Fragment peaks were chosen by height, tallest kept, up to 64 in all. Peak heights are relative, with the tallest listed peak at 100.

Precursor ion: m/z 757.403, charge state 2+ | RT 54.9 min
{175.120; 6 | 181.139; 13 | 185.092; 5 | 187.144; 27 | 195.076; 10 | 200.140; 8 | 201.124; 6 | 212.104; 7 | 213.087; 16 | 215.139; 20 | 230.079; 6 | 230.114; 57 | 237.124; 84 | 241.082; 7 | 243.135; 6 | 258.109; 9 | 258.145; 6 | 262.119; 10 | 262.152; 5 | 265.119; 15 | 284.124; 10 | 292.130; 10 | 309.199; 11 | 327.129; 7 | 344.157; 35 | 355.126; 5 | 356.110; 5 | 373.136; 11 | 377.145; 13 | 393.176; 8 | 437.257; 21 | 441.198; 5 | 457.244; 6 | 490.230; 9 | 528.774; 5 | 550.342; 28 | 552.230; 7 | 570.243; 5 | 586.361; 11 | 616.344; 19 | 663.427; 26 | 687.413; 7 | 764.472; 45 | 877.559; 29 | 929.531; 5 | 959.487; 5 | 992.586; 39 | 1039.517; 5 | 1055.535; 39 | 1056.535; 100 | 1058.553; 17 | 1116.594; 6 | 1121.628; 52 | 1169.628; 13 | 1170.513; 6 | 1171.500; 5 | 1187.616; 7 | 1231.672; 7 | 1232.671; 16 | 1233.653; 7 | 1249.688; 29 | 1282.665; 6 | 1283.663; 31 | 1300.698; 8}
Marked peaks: 181.139 [y1] | 187.144 [int LT-CO] | 215.139 [int LT] | 230.114 [int QE-CO] | 237.124 [a2] | 258.109 [int QE] | 265.119 [b2] | 292.130 [int YQ] | 309.199 [y2] | 355.126 [int QED-H2O] | 373.136 [int QED] | 393.176 [b3] | 437.257 [y3] | 550.342 [y4] | 616.344 [y10-H2O^2] | 663.427 [y5] | 764.472 [y6] | 877.559 [y7] | 992.586 [y8] | 1121.628 [y9] | 1231.672 [y10-H2O] | 1232.671 [y10-NH3] | 1249.688 [y10]
Best hit: TYQEDLTLLQQR(+6)
Probability: 0.99
Monoisotopic mass: 1512.7880 Da
Matched intensity: 55%
Bonds covered: 10 of 11
From protein: Pericentrin (PCNT, O95613)
Residues: 533-544
Protein's organism: Homo sapiens
Neutral mass: 1512.791 Da
Residues whose order the peaks leave open: T1-Y2

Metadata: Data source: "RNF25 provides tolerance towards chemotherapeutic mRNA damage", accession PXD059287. Taxonomy: Homo sapiens. Recorded for this sample: strain: HAP1; material: cells; dose: 5 µM; time: 4 hours; extract: diGly (ubiquitin remnant) peptide enrichment. The digest was prepared with trypsin. How were the spectra acquired? On Q Exactive Plus, using HCD.